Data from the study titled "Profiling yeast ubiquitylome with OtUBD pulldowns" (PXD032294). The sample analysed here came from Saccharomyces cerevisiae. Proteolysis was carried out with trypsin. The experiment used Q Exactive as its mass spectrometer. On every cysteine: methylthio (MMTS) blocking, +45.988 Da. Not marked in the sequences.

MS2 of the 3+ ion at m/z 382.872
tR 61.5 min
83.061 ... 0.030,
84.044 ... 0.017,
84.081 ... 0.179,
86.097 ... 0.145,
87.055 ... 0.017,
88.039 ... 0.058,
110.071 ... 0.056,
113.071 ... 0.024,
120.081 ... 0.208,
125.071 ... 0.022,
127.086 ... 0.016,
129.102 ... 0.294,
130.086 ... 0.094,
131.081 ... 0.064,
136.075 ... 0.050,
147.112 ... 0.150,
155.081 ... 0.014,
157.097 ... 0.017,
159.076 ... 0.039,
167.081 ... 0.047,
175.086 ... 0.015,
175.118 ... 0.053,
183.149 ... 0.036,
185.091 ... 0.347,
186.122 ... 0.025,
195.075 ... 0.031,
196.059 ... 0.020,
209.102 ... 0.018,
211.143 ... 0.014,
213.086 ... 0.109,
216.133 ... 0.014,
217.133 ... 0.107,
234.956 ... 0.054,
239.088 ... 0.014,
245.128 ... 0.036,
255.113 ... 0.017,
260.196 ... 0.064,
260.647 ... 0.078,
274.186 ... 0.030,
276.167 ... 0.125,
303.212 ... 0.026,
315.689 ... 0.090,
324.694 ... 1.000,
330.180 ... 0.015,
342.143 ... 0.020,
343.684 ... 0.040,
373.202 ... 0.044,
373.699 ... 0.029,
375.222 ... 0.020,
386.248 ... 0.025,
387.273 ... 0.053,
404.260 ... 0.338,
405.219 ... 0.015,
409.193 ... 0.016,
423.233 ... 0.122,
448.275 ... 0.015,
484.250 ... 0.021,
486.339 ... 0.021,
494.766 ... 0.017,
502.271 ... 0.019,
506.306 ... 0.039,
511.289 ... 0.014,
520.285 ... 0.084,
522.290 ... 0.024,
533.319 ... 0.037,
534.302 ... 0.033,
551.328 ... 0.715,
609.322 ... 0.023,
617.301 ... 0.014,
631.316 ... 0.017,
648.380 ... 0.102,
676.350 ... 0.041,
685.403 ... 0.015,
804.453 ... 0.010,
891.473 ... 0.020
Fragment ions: 147.112: y1 +K, 260.196: y2 +L, 409.193: y3 +C, 676.350: y6 +GPI, 804.453: y7 +K, 891.473: y8 +S, 494.766: y9^2 +P, 330.180: y9^3, 159.076: b2 +AS, 129.102: y1-H2O, 130.086: y1-NH3, 131.081: a2, 84.081: immonium K-NH3, 86.097: immonium L/I
Hits:
1. ASPSKGPICLK - 90%
Chemical formula: C49H87N13O14S2
Bonds covered: 7 of 10
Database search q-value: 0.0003
Species: Saccharomyces cerevisiae
Precursor neutral mass: 1145.594 Da
Residues whose order the peaks leave open: A1-S2, G6-I8